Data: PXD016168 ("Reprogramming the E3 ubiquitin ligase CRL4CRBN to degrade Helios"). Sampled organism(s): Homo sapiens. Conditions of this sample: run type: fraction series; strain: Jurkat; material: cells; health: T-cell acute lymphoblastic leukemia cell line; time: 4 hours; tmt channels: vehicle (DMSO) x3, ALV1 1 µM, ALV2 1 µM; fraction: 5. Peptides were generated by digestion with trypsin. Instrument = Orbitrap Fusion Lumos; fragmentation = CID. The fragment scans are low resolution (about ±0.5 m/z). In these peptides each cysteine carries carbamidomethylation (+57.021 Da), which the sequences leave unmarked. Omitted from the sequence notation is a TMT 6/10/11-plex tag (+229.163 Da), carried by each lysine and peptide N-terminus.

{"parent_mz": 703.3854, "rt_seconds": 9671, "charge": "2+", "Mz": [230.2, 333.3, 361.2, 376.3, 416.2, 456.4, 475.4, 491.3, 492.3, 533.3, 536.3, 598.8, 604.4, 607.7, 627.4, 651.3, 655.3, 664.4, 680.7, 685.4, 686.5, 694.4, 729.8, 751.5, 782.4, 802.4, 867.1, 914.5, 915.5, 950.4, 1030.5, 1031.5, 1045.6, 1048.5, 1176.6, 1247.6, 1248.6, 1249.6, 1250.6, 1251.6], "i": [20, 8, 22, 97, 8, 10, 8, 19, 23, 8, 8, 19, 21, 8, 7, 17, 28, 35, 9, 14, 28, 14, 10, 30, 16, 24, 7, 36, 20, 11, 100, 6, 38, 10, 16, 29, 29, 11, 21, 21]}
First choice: MMYFLDK (99%)
Mods: only the fixed ones; Formula: C60[13C]8H106N10[15N]2O15S2; Bond coverage: 6 of 6; Organism: Homo sapiens; Neutral mass: 1404.756 Da; Residues whose order the peaks leave open: none
Peaks accounted for: 333.3 [a1]; 361.2 [b1]; 376.3 [y1]; 491.3 [y2]; 492.3 [b2]; 604.4 [y3]; 627.4 [a3]; 655.3 [b3]; 694.4 [prec-H2O++]; 751.5 [y4]; 802.4 [b4]; 914.5 [y5]; 915.5 [b5]; 1030.5 [b6]; 1031.5 [b6 M+1]; 1045.6 [y6]